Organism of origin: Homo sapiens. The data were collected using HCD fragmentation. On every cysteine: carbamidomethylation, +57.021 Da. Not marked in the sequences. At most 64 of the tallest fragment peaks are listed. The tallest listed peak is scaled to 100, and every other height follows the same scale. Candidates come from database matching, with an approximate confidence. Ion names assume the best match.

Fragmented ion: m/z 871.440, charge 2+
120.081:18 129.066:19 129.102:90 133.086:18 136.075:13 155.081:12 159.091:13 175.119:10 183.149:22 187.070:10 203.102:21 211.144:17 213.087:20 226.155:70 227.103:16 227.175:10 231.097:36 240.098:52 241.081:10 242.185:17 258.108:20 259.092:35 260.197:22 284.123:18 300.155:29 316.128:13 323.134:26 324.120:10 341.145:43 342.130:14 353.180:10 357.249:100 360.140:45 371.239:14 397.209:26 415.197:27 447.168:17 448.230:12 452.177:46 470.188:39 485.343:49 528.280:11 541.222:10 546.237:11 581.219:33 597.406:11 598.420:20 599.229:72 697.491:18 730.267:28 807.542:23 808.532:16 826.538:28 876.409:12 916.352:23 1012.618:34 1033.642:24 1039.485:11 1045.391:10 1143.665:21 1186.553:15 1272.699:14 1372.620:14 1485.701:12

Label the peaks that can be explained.
260.20  y_2+ +KL
357.25  y_3+ +P
485.34  y_4+ +K
697.49  y_6+ +VL
826.54  y_7+ +E
1012.62  y_8+ +W
1143.67  y_9+ +M
1272.70  y_10+ +E
240.10  b_2+ +(pyro)-QQ
341.15  b_3+ +T
470.19  b_4+ +E
599.23  b_5+ +E
730.27  b_6+ +M
916.35  b_7+ +W
1045.39  b_8+ +E
242.19  y_2-H2O+
808.53  y_7-H2O+
323.13  b_3-H2O+
324.12  b_3-NH3+
452.18  b_4-H2O+
581.22  b_5-H2O+
203.10  internal TE-CO
213.09  internal TE-H2O
226.16  internal KP
231.10  internal TE
241.08  internal EE-H2O
259.09  internal EE
316.13  internal WE
342.13  internal TEE-H2O
360.14  internal TEE
415.20  internal WEV
447.17  internal EMW
528.28  internal WEVL
546.24  internal MWEV
159.09  immonium W

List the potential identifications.
(pyro)-QQTEEMWEVLKPKL
ID confidence: very likely, 90%